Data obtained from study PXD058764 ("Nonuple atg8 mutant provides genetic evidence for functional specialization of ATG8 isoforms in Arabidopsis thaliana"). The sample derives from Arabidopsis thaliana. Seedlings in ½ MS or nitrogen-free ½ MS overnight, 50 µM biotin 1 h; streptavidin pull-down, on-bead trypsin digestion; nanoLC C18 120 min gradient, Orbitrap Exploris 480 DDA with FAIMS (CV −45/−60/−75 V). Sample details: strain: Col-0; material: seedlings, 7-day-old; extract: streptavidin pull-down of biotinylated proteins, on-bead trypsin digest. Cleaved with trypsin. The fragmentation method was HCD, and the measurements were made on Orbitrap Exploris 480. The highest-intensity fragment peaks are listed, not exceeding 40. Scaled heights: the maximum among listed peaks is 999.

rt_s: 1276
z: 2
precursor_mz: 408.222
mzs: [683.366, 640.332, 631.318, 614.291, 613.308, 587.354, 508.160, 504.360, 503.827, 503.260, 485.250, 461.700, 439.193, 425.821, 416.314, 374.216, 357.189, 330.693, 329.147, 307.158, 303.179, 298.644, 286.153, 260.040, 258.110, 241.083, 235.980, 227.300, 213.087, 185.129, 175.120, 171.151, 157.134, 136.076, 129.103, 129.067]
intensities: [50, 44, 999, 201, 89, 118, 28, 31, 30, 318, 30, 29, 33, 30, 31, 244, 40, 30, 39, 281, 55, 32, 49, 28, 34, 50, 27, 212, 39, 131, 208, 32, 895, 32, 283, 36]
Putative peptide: AIQEAQR (secure)
Formula: C33H58N12O12
Calculated mass: 814.4297 Da
Intensity explained: 75%
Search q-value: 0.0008
Annotated peaks: 157.13 = a2, 175.12 = y1, 185.13 = b2, 258.11 = internal QE, 286.15 = y2-NH3, 303.18 = y2, 307.16 = y5-H2O++, 329.15 = internal QEA, 357.19 = y3-NH3, 374.22 = y3, 485.25 = y4-H2O, 503.26 = y4, 613.31 = y5-H2O, 614.29 = y5-NH3, 631.32 = y5